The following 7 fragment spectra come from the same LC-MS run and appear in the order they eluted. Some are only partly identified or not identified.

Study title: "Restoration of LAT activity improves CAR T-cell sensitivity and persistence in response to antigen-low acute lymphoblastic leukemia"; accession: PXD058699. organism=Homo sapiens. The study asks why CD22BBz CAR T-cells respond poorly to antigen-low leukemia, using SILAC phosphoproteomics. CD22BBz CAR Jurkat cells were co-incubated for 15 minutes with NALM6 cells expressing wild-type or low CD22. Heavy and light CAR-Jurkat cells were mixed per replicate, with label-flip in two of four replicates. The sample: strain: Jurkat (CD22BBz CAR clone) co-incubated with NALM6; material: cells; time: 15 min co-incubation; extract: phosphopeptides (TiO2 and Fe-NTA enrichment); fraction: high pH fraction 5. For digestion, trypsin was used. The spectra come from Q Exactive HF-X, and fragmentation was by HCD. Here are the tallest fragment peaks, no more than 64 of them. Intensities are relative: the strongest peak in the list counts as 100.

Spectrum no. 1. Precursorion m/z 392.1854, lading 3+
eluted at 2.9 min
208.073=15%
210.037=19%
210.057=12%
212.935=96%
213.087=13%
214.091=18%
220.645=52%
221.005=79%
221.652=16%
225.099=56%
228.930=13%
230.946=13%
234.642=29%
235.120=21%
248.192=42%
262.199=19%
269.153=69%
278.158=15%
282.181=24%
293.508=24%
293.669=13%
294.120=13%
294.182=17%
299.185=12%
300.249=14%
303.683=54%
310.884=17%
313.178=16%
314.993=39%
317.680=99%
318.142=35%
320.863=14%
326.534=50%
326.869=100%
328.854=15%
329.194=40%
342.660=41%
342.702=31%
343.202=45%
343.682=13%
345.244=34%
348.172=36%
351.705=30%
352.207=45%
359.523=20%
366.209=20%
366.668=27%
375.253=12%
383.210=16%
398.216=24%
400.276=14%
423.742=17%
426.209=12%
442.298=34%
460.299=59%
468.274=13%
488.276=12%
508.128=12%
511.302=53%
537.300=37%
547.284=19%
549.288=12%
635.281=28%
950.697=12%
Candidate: R[+6.0201]VS[+79.9663]HS[+79.9663]PPPK[+4.0251]
P(correct): 99%
Other contenders: nothing close
Ion assignments: 248.19: y2, 318.14: b5-H3PO4 2+, 345.24: y3, 442.30: y4, 234.64: b4-H3PO4 2+, 635.28: b5-H3PO4, 366.67: b6-H3PO4 2+, 262.20: b2, 221.65: y4 2+, 468.27: b4-H3PO4

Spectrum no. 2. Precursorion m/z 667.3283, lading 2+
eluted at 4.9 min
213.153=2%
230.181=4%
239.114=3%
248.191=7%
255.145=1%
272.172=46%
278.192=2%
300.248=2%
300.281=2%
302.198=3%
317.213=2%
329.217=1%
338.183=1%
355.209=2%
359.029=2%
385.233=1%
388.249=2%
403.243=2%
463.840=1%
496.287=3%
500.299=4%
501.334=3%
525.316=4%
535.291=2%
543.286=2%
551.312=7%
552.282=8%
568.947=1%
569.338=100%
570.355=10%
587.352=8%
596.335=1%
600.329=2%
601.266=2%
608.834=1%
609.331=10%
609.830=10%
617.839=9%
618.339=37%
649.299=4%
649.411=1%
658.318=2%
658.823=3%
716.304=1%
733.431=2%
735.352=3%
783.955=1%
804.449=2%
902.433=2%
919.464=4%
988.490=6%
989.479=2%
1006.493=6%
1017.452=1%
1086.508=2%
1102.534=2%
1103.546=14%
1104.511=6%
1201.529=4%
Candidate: K[+4.0251]PSDSTDLAS[+79.9663]PK[+4.0251]
P(correct): 99%
Other contenders: nothing close
Ion assignments: 618.34: precursor-H3PO4 2+, 1103.55: y11-H3PO4, 552.28: y11-H3PO4 2+, 248.19: y2, 1006.49: y10-H3PO4, 988.49: b10-H3PO4, 1201.53: y11, 230.18: b2, 919.46: b9, 658.82: precursor-NH3 2+, 501.33: y5-H3PO4, 735.35: b7, 804.45: y8-H3PO4, 601.27: y11 2+, 902.43: y8, 388.25: y4-H3PO4, 658.32: precursor-H2O 2+, 317.21: b3, 213.15: b2-NH3, 1017.45: y9

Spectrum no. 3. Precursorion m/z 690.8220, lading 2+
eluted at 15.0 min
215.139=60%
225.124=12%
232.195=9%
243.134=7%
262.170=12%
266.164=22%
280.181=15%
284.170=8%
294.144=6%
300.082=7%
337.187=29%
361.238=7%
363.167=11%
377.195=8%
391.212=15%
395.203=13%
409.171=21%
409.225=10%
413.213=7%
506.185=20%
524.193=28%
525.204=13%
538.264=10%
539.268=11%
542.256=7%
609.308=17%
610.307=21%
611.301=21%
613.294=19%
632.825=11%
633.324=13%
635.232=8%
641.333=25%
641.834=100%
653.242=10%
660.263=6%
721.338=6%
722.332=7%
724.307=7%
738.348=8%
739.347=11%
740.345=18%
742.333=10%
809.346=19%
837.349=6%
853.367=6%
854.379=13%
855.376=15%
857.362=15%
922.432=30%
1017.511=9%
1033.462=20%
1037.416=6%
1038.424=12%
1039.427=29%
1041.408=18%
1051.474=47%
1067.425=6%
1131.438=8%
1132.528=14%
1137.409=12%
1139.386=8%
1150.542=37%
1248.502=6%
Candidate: K[+4.0251]VELS[+79.9663]ESEEDK[+4.0251]
P(correct): 55%
Other contenders: K[+4.0251]VELSES[+79.9663]EEDK[+4.0251] [40%]
Ion assignments for the first candidate: 641.83: precursor-H3PO4 2+, 1051.47: y9-H3PO4, 1150.54: y10-H3PO4, 922.43: y8-H3PO4, 641.33: b5, 266.16: y2, 809.35: y7-H3PO4, 1132.53: b10-H3PO4, 395.20: y3, 1017.51: b9-H3PO4, 232.20: b2, 377.20: y3-H2O, 1131.44: y9-H2O, 361.24: b3, 1248.50: y10

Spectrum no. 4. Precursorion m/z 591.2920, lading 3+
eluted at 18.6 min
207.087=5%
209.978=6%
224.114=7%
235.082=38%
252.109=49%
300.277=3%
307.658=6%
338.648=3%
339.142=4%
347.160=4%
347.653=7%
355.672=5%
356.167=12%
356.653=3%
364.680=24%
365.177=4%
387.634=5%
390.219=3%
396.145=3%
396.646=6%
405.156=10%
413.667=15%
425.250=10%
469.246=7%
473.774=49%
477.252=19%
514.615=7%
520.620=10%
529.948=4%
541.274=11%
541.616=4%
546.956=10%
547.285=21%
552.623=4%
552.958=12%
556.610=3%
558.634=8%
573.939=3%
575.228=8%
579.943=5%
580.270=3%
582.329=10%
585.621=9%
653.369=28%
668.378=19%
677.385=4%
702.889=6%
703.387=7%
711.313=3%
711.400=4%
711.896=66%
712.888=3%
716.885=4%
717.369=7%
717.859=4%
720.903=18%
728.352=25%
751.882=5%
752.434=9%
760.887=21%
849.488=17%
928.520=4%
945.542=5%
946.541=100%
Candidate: NHSGS[+79.9663]R[+6.0201]TPPVALNSSR[+6.0201]
P(correct): 55%
Other contenders: NHSGSR[+6.0201]T[+79.9663]PPVALNSSR[+6.0201] [45%]
Ion assignments for the first candidate: 946.54: y9, 711.90: y14-H3PO4 2+, 252.11: b2, 473.77: y9 2+, 235.08: b2-NH3, 653.37: y6, 728.35: b7-H3PO4, 364.68: b7-H3PO4 2+, 760.89: y14 2+, 668.38: y13-H3PO4 2+, 849.49: y8, 413.67: b7 2+, 582.33: y5, 405.16: b7-NH3 2+, 425.25: y8 2+, 585.62: precursor-NH3 3+, 752.43: y7, 558.63: precursor-H3PO4 3+, 224.11: a2, 469.25: y4, 717.37: y13 2+, 751.88: y14-H2O 2+, 339.14: b3

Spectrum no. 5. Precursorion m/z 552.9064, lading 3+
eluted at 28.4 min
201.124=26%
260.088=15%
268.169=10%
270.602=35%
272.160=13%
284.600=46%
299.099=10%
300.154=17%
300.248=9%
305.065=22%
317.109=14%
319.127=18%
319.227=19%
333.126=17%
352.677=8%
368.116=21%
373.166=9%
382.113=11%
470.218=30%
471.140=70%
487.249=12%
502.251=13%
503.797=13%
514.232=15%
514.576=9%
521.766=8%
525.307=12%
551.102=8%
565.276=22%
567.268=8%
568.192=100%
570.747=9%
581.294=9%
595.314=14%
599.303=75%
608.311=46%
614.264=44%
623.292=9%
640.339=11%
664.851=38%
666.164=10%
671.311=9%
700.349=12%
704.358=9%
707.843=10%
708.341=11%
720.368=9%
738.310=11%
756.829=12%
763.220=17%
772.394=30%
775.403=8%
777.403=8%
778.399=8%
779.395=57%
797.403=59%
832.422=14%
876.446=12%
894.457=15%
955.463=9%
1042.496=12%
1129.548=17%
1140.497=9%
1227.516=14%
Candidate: GSGDISSDSIDHS[+79.9663]PAK[+4.0251]
P(correct): 98%
Other contenders: nothing close
Ion assignments: 614.26: y11 2+, 565.28: y11-H3PO4 2+, 319.23: y3, 1129.55: y11-H3PO4, 1227.52: y11, 317.11: b4, 525.31: y5-H3PO4, 1042.50: y10-H3PO4, 756.83: y14 2+, 708.34: y14-H3PO4 2+ M+1, 640.34: y6-H3PO4, 738.31: y6, 299.10: b4-H2O, 707.84: y14-H3PO4 2+, 623.29: y5, 570.75: y10 2+, 1140.50: y10, 521.77: y10-H3PO4 2+

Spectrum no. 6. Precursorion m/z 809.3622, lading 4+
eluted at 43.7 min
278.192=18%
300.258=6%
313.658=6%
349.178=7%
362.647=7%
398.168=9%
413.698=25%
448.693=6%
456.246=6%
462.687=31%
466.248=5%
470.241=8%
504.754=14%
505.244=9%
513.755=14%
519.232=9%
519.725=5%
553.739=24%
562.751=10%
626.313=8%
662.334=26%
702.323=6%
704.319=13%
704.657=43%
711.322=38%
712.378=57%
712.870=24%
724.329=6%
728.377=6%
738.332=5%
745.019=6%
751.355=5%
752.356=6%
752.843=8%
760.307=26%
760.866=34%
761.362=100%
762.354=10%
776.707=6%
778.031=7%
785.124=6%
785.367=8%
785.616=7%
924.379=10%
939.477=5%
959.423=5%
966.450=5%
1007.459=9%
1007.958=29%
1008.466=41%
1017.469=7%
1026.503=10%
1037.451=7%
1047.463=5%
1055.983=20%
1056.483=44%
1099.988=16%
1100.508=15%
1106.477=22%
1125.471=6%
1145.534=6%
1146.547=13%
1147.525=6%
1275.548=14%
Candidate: R[+6.0201]EQS[+79.9663]HAEISPPAESGQAVEEC[+57.0215]K[+4.0251]EEGEEK[+4.0251]
P(correct): 90%
Other contenders: nothing close
Ion assignments: 1056.48: y19 2+ M+1, 462.69: b7 2+, 413.70: b7-H3PO4 2+, 553.74: b9-H2O 2+, 1106.48: b9-H2O, 1055.98: y19 2+, 513.76: b9-H3PO4 2+, 704.32: y19 3+, 562.75: b9 2+, 1026.50: b9-H3PO4, 924.38: b7, 1007.46: y18 2+, 398.17: b6 2+, 519.23: b8 2+, 626.31: b5-H3PO4, 470.24: b8-H3PO4 2+, 1037.45: b8, 362.65: b5 2+, 349.18: b6-H3PO4 2+, 1145.53: y9, 724.33: y6, 313.66: b5-H3PO4 2+, 1147.53: y21-NH3 2+, 939.48: b8-H3PO4, 466.25: y4, 1047.46: y19-NH3 2+

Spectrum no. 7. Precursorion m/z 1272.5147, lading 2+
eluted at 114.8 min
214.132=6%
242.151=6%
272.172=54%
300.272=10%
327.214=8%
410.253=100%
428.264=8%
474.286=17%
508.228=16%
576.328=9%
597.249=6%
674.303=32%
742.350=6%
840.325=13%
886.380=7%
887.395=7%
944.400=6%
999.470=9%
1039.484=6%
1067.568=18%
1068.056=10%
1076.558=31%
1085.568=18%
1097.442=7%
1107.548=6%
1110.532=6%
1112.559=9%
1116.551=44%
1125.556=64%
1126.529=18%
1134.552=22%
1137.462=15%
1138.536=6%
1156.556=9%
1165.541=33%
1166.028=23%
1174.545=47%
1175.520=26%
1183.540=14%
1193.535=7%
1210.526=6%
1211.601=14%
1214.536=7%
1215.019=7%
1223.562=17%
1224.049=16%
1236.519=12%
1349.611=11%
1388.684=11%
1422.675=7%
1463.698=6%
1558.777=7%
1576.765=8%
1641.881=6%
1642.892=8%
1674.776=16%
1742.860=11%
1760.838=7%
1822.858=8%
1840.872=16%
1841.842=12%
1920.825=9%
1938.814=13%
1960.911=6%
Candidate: GRLT[+79.9663]PS[+79.9663]PDIIVLS[+79.9663]DNEASS[+79.9663]PR
P(correct): 95%
Other contenders: nothing close
Ion assignments: 410.25: b4-H3PO4, 272.17: y2, 674.30: b6-H3PO4, 508.23: b4, 1674.78: y15-H3PO4, 1137.46: y10-H3PO4, 1938.81: y17-H3PO4, 840.33: y7, 1236.52: y11-H3PO4, 1349.61: y12-H3PO4, 1112.56: b10-H3PO4, 999.47: b9-H3PO4, 327.21: b3, 1097.44: b9, 1422.68: b12, 886.38: b8-H3PO4, 742.35: y7-H3PO4, 214.13: b2, 1210.53: b10